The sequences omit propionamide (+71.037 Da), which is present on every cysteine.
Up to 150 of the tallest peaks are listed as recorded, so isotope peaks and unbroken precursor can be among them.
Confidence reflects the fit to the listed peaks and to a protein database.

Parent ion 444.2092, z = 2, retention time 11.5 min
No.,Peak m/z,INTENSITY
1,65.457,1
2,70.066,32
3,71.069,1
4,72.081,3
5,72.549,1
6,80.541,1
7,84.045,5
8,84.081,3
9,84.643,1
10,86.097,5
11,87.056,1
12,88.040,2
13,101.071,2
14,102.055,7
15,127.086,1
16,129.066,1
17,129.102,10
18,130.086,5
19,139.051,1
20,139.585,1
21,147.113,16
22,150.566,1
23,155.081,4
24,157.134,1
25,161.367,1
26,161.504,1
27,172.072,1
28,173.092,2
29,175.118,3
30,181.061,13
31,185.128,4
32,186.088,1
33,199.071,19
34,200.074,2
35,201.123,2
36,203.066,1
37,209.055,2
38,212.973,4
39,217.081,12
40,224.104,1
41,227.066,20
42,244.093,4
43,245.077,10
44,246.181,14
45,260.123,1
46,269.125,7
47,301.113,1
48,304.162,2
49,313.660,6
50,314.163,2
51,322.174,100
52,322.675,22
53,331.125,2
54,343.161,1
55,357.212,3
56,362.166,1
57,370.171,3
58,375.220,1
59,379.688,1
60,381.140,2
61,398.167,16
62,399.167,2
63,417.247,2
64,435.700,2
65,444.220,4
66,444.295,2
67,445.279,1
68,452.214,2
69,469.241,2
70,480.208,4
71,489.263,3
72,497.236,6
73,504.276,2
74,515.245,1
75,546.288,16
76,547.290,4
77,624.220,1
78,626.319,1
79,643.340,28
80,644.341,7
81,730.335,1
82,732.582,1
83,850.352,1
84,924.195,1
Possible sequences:
#1 EDPGNEVK, probability 99%
Modifications: none | Molecular formula: C36H58N10O16 | Monoisotopic mass: 886.4032 Da | Error: +0.7 ppm | Share of listed intensity explained: 78% | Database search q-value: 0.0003 | Protein match: Enoyl-CoA delta isomerase 2 (ECI2, A0AAA9TZC7) | Protein's organism: Bos taurus | Observed mass: 886.404 Da
Fragment ions:
- Imm-P, 70.07
- Imm-P iso1, 71.07
- Imm-V, 72.08
- Imm-E-H2O, 84.05
- Imm-K-NH3, 84.08
- Imm-N, 87.06
- Imm-D, 88.04
- a(1), 102.06
- int. PG-CO, 127.09
- y(1)-H2O, 129.10
- y(1)-NH3, 130.09
- y(1), 147.11
- int. PG, 155.08
- int. GN, 172.07
- a(2), 217.08
- b(2)-H2O, 227.07
- int. NE, 244.09
- b(2), 245.08
- y(2), 246.18
- int. PGN, 269.13
- int. GNE, 301.11
- y(6)-NH3²⁺, 313.66
- y(6)-NH3²⁺ iso1, 314.16
- y(6)²⁺, 322.17
- y(6)²⁺ iso1, 322.68
- int. NEV, 343.16
- y(3)-H2O, 357.21
- y(3), 375.22
- y(7)²⁺, 379.69
- b(4)-H2O, 381.14
- int. PGNE, 398.17
- int. PGNE iso1, 399.17
- y(4), 489.26
- int. PGNEV, 497.24
- y(5), 546.29
- y(5) iso1, 547.29
- b(6)-H2O, 624.22
- y(6)-NH3, 626.32
- y(6), 643.34
- y(6) iso1, 644.34

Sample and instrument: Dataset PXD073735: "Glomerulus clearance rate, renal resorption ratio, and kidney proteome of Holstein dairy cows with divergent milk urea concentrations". organism=Bos taurus. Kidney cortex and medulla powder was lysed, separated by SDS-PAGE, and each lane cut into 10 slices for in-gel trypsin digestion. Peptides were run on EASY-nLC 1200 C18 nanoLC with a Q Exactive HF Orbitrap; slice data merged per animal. The sample was digested using trypsin. Instrument = Q Exactive HF.